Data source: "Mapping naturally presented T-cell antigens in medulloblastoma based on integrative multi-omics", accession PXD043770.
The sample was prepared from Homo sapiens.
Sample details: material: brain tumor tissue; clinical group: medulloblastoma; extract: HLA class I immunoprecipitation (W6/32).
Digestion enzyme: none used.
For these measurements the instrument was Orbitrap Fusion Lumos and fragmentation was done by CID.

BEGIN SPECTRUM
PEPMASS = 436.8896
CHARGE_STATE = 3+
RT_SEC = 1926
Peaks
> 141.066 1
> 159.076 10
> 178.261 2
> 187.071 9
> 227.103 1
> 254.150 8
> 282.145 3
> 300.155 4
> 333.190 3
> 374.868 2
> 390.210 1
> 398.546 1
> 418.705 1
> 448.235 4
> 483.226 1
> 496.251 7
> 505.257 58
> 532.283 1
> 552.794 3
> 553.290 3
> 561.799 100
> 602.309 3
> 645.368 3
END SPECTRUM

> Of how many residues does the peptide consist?
11 amino acid residues.

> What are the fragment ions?
390.210 y3
333.190 y5^2+
448.235 y7^2+
505.257 y8^2+
561.799 y9^2+
374.868 y9^3+
398.546 y10^3+
187.071 b2
300.155 b3
496.251 y8-H2O^2+
552.794 y9-H2O^2+
553.290 y9-NH3^2+
282.145 b3-H2O
159.076 a2

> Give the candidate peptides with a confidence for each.
DAINTEFKNTR [99%]